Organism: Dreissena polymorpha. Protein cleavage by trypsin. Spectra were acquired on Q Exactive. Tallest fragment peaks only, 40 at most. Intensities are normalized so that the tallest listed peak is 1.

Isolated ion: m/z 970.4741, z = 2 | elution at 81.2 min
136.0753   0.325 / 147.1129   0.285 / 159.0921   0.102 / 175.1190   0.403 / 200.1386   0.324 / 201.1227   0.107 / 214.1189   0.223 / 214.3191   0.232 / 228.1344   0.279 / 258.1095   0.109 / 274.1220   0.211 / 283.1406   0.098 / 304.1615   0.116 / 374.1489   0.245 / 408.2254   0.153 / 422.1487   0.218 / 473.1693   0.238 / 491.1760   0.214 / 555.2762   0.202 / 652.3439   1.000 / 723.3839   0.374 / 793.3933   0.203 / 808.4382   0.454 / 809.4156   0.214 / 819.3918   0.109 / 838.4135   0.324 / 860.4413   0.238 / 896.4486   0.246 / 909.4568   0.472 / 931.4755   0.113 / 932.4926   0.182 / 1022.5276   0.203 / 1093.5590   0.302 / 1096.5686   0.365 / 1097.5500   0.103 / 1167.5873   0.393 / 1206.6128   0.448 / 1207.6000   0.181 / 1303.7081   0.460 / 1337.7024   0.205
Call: NIMEDGLASLSSAALYER (very likely)
Mods: none
Calculated mass: 1938.9357 Da
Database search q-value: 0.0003
Neutral mass: 1938.934 Da
Order not fixed by the main ion series: N1-I2, M3-D5, G6-A8, S9-L10, S12-Y16
Labelled peaks:
imm. Y 136.0753
y1 175.1190
a2 200.1386
b2 228.1344
y2 304.1615
y7 809.4156
y8 896.4486
y10 1096.5686
y13 1337.7024